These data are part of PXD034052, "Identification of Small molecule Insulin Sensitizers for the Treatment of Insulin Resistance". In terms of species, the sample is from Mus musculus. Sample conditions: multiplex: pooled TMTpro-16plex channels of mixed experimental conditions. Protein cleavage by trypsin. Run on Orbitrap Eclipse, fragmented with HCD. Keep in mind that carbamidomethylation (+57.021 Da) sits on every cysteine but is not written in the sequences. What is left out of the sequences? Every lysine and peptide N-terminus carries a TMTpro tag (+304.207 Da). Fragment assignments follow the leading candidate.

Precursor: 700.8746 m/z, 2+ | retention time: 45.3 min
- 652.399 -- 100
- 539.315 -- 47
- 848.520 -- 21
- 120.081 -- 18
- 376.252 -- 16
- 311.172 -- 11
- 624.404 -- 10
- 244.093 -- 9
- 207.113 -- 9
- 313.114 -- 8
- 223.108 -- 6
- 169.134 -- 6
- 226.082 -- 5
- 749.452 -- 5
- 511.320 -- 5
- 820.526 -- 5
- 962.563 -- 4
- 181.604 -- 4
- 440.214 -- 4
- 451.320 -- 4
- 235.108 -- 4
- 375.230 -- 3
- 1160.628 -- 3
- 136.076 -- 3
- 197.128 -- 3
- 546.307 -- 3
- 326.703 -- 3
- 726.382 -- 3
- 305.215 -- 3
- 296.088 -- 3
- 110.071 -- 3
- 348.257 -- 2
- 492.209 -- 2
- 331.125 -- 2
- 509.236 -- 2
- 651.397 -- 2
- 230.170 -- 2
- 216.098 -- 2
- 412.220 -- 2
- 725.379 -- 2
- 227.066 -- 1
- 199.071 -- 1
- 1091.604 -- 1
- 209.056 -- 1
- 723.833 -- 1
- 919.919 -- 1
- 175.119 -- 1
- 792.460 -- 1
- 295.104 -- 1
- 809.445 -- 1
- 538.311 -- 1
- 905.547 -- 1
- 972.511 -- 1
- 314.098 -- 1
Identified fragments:
| m/z | ion |
|---|---|
| 223.11 | y2 +FG |
| 376.25 | b1 +A |
| 539.32 | b2 +Y |
| 652.40 | b3 +L |
| 749.45 | b4 +P |
| 848.52 | b5 +V |
| 962.56 | b6 +N |
| 1091.60 | b7 +E |
| 1160.63 | b8-H2O |
| 348.26 | a1 |
| 511.32 | a2 |
| 624.40 | a3 |
| 820.53 | a5 |
| 169.13 | internal-PV-CO |
| 197.13 | internal-PV |
| 207.11 | internal-SF-CO |
| 216.10 | internal-NE-CO |
| 226.08 | internal-NE-H2O |
| 235.11 | internal-SF |
| 244.09 | internal-NE |
| 311.17 | internal-PVN |
| 313.11 | internal-NES-H2O |
| 331.13 | internal-NES |
| 440.21 | internal-PVNE |
| 120.08 | imm F |
| 136.08 | imm Y |
| 305.22 | whole tag |
Top hit: AYLPVNESFG (near certain)
Modified residues: only the fixed ones; Molecular formula: C59[13C]7H98N12[15N]2O19; Calculated monoisotopic mass: 1399.7308 Da; Precursor mass error: +2.7 ppm; Intensity explained: 86%; Bond coverage: 8 of 9; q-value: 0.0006; From protein: Elongation factor 2 (Eef2, P58252); Residues: 786-795; Organism: Mus musculus; Specificity: one end was not made by the enzyme; Residues the ladder does not order: F9-G10